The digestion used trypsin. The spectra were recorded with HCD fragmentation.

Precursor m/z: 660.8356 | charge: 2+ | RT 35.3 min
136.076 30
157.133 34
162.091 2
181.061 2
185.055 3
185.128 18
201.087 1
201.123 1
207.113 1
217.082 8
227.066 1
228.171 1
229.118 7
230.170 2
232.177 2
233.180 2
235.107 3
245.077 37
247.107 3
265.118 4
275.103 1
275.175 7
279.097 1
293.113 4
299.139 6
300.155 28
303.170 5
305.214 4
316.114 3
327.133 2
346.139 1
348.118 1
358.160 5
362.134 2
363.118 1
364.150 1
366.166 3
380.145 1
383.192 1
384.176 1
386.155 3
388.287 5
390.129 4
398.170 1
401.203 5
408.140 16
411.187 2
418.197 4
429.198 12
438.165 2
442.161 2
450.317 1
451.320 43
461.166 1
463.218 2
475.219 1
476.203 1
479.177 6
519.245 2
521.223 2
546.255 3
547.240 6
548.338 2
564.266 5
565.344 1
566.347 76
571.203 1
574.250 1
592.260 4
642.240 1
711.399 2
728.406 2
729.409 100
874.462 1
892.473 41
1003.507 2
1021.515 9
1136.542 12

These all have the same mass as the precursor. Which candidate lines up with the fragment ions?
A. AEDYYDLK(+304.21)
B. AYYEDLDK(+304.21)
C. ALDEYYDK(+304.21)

C, sequence ALDEYYDK(+304.21).

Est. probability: 0.99
Peak annotations: 729.41 (y(3)) | 566.35 (y(2)) | 451.32 (y(1)) | 892.47 (y(4)) | 245.08 (internal-DE) | 157.13 (a(2)) | 136.08 (imm(Y)) | 300.16 (b(3)) | 185.13 (b(2)) | 408.14 (internal-DEY) | 1136.54 (y(6)) | 429.20 (b(4)) | 1021.52 (y(5)) | 217.08 (internal-DE-CO) | 229.12 (internal-LD) | 299.14 (internal-YY-CO) | 401.20 (a(4)) | 564.27 (a(5)) | 358.16 (internal-LDE) | 265.12 (internal-EY-CO) | 390.13 (internal-DEY-H2O) | 592.26 (b(5)) | 305.21 (cleaved tag) | 293.11 (internal-EY) | 327.13 (internal-YY) | 411.19 (b(4)-H2O) | 711.40 (y(3)-H2O) | 1003.51 (y(5)-H2O) | 521.22 (internal-LDEY) | 548.34 (y(2)-H2O) | 442.16 (internal-YYD) | 275.10 (internal-EY-H2O) | 874.46 (y(4)-H2O) | 227.07 (internal-DE-H2O) | 571.20 (internal-DEYY) | 201.12 (internal-LD-CO) | 574.25 (b(5)-H2O) | 279.10 (internal-YD)